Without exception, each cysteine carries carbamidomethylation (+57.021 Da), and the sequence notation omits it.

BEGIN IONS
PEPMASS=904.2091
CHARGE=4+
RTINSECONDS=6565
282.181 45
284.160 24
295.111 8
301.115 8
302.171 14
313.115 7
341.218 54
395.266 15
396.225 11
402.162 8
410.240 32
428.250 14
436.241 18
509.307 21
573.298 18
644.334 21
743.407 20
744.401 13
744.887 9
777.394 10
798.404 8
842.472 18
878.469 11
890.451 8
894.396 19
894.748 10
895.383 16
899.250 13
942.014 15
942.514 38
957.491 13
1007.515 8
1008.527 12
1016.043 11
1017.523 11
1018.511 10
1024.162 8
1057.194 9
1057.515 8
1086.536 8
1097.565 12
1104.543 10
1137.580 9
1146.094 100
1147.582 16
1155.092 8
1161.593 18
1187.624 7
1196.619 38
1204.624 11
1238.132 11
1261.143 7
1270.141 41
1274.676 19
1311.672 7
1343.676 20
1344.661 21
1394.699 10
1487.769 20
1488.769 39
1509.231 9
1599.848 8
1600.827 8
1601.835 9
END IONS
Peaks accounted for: 295.111 -> internal FM(+15.99), 301.115 -> internal ADN, 341.218 -> b3, 402.162 -> internal ADNT, 410.240 -> b4-H2O, 428.250 -> b4, 436.241 -> y4, 509.307 -> b5-H2O, 573.298 -> y5, 644.334 -> y6, 743.407 -> y7, 842.472 -> y8, 878.469 -> y16 2+, 942.514 -> y17 2+, 957.491 -> y9, 1007.515 -> y18-NH3 2+, 1016.043 -> y18 2+, 1057.515 -> b10-H2O, 1097.565 -> y19 2+, 1104.543 -> b19-NH3 2+, 1137.580 -> y20-NH3 2+, 1146.094 -> y20 2+, 1161.593 -> y11, 1187.624 -> y21-H2O 2+, 1196.619 -> y21 2+, 1238.132 -> y22-CH4SO 2+, 1261.143 -> y22-H2O 2+, 1270.141 -> y22 2+, 1274.676 -> y12, 1311.672 -> y23-CH4SO 2+, 1343.676 -> y23 2+, 1599.848 -> y15
Interpretation: NILSVADNTFM(+15.99)TPYFQRPLDLGFDVVAHSTTK
P(correct): 99%
PTMs: oxidation on M11
Molecular formula: C163H249N41O50S
Monoisotopic mass: 3612.7923 Da
Precursor error: +4.2 ppm
Matched intensity: 59%
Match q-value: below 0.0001
Protein match: Cys/Met metabolism PLP-dependent enzyme (MXAN_2035, Q1DAQ9)
Position in protein: 164-195
Observed mass: 3612.807 Da
Residues whose order the peaks leave open: N1-L3, V5-T9, P18-D20, G22-F23, S29-K32

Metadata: Species sampled: Myxococcus xanthus DK 1622. Sample details: strain: DK1622 derivative. The proteins underwent trypsin digestion. Source instrument: Q Exactive.